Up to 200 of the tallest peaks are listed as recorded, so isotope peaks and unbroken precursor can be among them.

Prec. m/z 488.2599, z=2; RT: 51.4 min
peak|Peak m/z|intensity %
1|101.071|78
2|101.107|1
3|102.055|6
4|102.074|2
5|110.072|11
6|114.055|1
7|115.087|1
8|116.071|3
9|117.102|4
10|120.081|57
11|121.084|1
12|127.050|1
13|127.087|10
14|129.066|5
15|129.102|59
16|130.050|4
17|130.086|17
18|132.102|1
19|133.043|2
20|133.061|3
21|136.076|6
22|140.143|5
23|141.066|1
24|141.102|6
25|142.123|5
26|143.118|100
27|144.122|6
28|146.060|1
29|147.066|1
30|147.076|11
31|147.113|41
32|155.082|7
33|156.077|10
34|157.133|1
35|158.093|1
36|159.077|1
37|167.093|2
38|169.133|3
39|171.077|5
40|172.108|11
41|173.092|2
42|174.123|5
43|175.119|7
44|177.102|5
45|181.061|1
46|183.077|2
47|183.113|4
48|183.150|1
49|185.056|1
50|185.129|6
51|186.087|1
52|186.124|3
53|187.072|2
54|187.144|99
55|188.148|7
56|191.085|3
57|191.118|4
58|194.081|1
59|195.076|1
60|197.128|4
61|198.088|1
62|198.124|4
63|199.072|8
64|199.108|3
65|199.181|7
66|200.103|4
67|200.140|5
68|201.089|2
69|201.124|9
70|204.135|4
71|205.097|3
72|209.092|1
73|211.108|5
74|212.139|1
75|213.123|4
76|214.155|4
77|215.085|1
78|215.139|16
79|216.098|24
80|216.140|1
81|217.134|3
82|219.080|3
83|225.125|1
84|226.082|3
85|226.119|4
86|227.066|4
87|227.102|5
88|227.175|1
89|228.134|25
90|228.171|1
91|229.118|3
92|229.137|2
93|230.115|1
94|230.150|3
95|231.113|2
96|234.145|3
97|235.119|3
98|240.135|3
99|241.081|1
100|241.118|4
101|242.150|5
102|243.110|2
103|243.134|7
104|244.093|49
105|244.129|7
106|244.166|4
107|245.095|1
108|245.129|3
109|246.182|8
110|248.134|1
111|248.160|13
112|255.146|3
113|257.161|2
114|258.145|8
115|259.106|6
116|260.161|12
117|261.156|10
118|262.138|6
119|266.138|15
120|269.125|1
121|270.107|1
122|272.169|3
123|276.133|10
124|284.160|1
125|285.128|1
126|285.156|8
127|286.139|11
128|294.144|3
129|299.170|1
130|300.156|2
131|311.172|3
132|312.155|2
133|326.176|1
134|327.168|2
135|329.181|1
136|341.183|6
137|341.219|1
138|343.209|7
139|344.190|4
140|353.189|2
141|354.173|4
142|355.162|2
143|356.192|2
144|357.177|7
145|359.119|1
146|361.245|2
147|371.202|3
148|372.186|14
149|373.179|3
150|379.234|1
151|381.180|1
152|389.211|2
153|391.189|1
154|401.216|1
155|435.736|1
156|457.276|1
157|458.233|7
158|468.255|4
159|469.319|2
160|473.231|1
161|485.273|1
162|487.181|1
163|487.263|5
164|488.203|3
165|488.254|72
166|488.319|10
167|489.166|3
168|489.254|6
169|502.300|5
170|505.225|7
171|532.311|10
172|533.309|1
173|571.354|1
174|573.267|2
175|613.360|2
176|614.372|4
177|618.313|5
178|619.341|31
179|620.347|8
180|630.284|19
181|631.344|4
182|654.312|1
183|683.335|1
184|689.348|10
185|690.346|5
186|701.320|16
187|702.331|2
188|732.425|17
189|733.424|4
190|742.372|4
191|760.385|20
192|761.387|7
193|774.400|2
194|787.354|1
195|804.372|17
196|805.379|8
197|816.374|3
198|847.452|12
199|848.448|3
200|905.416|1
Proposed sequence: (cam)-ADISGNITK (confidence 0.75); alternatively DQLKENTK (confidence 0.05)
Fragment annotation (top candidate):
mz,ion
101.071,a1
101.107,imm(K)
102.074,a1+i
129.066,b1
129.102,y1-H2O
130.086,y1-NH3
147.113,y1
216.098,a2
226.082,b2-H2O
230.150,y2-H2O
244.093,b2
245.095,b2+i
248.160,y2
258.145,y5-NH3(2+)
285.156,int GNI
329.181,a3
357.177,b3
361.245,y3
372.186,int ISGN
457.276,y4-H2O
532.311,y5
533.309,y5+i
619.341,y6
620.347,y6+i
732.425,y7
733.424,y7+i
847.452,y8
848.448,y8+i

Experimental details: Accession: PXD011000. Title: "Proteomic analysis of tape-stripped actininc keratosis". The specimen is from Homo sapiens. Recorded for this sample: material: skin stratum corneum (tape strip); clinical group: actinic keratosis lesion. Peptides were produced with trypsin as the protease. Peptides were fragmented with HCD and the spectra were recorded on Q Exactive.